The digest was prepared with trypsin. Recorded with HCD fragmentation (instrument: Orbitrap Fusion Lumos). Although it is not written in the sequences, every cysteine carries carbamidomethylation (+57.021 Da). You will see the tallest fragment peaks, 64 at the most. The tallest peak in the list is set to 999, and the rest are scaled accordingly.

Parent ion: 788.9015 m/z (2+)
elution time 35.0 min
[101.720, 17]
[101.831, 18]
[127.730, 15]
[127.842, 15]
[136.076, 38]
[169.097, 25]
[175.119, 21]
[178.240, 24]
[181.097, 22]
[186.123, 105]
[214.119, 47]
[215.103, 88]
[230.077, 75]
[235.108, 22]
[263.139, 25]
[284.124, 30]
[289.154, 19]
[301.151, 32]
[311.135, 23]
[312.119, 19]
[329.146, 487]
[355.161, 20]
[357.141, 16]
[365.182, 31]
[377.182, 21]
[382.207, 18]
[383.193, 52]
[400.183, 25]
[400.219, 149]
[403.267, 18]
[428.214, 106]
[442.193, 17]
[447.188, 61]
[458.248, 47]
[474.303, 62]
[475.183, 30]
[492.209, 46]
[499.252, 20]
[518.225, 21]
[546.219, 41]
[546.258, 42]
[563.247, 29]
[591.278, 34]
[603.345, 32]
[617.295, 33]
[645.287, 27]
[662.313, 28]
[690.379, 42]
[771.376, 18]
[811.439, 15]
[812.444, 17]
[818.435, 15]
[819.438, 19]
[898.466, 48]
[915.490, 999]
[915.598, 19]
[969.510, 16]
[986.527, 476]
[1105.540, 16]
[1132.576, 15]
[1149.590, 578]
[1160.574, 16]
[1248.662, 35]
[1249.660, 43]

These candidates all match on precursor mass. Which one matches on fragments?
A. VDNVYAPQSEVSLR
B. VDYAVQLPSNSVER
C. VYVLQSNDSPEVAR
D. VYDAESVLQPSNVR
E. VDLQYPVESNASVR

The answer is A. Count the b and y ions that match: 15 for A, 2 for B, 4 for C, 2 for D and 2 for E.

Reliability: 99%
Fragment matches:
immonium Y 136.076
internal-AP 169.097
y1 175.119
internal-NV-CO 186.123
internal-NV 214.119
b2 215.103
internal-DN 230.077
internal-YA 235.108
internal-VY 263.139
a3 301.151
b3-H2O 311.135
b3-NH3 312.119
b3 329.146
internal-NVY 377.182
a4 400.219
b4 428.214
internal-PQSE 442.193
y8 2+ 458.248
y4 474.303
internal-DNVY 492.209
b5 591.278
y5 603.345
b6-NH3 645.287
b6 662.313
y6 690.379
y7 818.435
y8-NH3 898.466
y8 915.490
y9 986.527
y10 1149.590
y11 1248.662
y11 isotope 1249.660